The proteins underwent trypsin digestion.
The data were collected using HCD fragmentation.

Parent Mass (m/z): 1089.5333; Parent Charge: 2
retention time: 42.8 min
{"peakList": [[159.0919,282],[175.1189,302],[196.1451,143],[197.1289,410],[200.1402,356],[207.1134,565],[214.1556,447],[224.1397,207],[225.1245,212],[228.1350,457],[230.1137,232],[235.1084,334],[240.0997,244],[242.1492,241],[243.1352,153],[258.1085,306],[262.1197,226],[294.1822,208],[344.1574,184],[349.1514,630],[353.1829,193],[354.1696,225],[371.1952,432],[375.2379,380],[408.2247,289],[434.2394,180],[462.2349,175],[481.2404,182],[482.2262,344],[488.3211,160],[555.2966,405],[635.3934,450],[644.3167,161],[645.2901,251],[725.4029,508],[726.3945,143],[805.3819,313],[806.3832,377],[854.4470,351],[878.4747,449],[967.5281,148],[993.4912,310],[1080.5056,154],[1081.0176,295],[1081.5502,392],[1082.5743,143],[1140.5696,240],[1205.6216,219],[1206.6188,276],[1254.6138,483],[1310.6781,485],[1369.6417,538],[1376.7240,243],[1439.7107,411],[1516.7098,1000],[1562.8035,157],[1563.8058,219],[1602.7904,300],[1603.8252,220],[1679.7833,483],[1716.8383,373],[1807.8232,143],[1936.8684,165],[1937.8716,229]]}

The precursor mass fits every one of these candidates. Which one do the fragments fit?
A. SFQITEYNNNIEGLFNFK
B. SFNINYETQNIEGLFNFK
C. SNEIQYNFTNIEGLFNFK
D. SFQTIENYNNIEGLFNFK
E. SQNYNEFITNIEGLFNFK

Answer B: SFNINYETQNIEGLFNFK.

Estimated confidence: 99%
Peak labels:
349.1514	b3
207.1134	a2
725.4029	y6
1310.6781	y11
1439.7107	y12
555.2966	y4
1081.5502	y9
1716.8383	y14
854.4470	y7
235.1084	b2
1602.7904	y13
1081.0176	precursor-17^2+
408.2247	y3
294.1822	y2
344.1574	int(TQN)
434.2394	a4
462.2349	b4
1080.5056	precursor-18^2+
967.5281	y8
Apparently also in the isolation window: QLEQYFDNFDQDFLSLR (2+, m/z 1089.52): y1 175.1189, b2 242.1492, b3 371.1952, y3 375.2379, y4 488.3211, y5 635.3934, y7 878.4747, y9 1140.5696, y10 1254.6138, y11 1369.6417, y12 1516.7098, y13 1679.7833, y14 1807.8232, y15 1936.8684